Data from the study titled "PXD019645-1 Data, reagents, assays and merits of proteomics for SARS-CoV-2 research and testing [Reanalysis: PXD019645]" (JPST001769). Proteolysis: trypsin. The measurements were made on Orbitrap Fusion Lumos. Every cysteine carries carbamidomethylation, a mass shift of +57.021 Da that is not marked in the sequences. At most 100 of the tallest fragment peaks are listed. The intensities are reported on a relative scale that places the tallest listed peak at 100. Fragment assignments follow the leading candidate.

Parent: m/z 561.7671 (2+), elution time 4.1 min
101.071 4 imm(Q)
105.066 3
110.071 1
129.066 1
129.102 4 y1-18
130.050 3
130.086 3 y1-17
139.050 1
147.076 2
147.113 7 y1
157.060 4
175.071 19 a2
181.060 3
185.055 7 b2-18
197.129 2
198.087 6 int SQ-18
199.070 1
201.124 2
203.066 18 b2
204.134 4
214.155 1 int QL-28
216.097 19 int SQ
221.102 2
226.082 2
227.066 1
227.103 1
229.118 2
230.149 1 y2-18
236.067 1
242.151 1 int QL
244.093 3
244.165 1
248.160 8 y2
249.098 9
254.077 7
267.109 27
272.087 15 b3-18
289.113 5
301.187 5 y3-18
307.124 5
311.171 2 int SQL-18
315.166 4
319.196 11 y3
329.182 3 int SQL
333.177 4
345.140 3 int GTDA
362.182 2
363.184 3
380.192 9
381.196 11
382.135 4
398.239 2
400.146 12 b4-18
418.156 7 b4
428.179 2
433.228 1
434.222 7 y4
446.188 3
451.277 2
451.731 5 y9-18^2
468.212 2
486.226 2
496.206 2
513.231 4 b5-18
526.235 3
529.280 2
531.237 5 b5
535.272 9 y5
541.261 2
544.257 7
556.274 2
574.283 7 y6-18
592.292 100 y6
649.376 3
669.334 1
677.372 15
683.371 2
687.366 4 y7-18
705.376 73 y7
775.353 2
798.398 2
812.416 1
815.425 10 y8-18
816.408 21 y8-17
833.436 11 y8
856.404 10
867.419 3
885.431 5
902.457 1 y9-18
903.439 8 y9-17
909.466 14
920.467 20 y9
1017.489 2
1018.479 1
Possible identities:
1. DSSQLGTDATK	99%
Modified residues: none
Molecular formula: C44H75N13O21
Calculated mass: 1121.5200 Da
Intensity explained: 66%
Bond coverage: 9 of 10
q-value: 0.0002
Stretches of unproven order: D1-S2